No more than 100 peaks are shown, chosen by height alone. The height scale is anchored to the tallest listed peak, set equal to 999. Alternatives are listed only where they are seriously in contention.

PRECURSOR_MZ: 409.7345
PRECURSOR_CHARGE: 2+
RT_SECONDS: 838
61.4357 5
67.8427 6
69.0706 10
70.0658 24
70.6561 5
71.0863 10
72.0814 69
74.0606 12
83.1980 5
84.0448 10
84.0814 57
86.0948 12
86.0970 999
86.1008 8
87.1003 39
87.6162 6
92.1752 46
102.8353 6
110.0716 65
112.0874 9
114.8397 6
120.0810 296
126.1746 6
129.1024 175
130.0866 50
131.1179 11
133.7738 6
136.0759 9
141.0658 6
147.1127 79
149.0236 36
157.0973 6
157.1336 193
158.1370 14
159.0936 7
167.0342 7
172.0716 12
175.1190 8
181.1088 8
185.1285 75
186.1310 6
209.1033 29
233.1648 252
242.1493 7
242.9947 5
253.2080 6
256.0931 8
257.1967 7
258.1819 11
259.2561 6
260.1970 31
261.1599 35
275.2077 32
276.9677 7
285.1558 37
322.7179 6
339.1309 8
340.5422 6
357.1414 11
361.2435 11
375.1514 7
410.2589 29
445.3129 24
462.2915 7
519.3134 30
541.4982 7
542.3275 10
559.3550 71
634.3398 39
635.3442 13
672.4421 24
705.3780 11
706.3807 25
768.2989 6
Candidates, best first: {"LADGTTLK": "99%"}
PTMs: none | Calculated monoisotopic mass: 817.4545 Da | Precursor mass error: -0.1 ppm | Backbone bonds with an ion: 7 of 7 | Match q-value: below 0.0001 | Organism: Aliivibrio salmonicida | Residues the ladder does not order: none
Peak identities:
ion	m/z
y1+	147.11
y2+	260.20
y3+	361.24
y4+	462.29
y5+	519.31
y6+	634.34
y7+	705.38
b2+	185.13
y1-H2O+	129.10
y1-NH3+	130.09
a2+	157.13
int(DGTT)	375.15
imm. T	74.06
imm. K-NH3	84.08
imm. L/I	86.10
imm. L/I isotope	87.10
a2+ isotope	158.14
b2+ isotope	186.13
y6+ isotope	635.34

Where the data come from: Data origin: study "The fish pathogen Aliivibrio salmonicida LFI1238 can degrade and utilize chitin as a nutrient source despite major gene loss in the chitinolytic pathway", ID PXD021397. Organism of origin: Aliivibrio salmonicida LFI1238. Experimental condition: strain: LFI1238; medium: minimal medium with 1% beta-chitin as sole carbon source; time: mid-exponential phase. Peptides were generated by digestion with trypsin. MS/MS on Q Exactive, fragmentation by HCD.